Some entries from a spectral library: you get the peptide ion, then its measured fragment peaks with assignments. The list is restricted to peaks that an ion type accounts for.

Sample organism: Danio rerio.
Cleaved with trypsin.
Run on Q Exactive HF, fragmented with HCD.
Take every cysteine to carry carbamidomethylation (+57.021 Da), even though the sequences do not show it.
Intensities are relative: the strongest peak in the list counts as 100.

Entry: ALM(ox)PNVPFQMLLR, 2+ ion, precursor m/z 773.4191
120.081	17	imm F
157.134	13	a2
158.093	3	y1-17
175.120	10	y1
185.129	31	b2
268.166	9	b3-64
288.203	3	y2
311.171	25	int(PNV)
332.163	17	b3
452.754	3	y7(2+)
458.209	4	int(M(ox)PNV)
642.330	2	b6
681.352	5	y11(2+)
741.419	11	parent-64(2+)
904.511	60	y7
1003.566	6	y8
1117.599	5	y9
1214.674	100	y10
P(correct): 99%